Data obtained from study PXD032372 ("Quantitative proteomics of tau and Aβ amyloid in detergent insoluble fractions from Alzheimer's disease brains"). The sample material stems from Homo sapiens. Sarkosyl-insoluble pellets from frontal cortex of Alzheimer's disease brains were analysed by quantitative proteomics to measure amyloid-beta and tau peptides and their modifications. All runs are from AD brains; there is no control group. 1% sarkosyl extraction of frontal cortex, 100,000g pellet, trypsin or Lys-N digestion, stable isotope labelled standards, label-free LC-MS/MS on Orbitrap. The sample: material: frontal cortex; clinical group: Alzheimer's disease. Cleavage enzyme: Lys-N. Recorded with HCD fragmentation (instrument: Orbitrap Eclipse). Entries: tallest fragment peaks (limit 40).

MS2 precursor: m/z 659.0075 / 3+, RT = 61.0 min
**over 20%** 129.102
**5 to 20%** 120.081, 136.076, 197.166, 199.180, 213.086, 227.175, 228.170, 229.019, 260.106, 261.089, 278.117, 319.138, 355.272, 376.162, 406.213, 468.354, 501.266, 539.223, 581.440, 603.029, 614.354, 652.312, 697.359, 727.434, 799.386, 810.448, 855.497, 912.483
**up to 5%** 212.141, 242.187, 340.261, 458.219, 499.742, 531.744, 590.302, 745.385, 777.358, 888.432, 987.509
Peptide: KTAAELLQSQGSQAGGSQTL, probability 60%
Labelled peaks: b_2-H2O = 212.141, b_5 = 501.266, b_6 = 614.354, b_7 = 727.434, b_17-NH3++ = 799.386, b_8 = 855.497
Likely interfering peptide: KLLLLGAGESGKSTIVKQM, 3+, precursor 658.39. Ions: b_2 = 242.187, y_2 = 278.117, b_3 = 355.272, y_3 = 406.213, b_4 = 468.354, b_5 = 581.440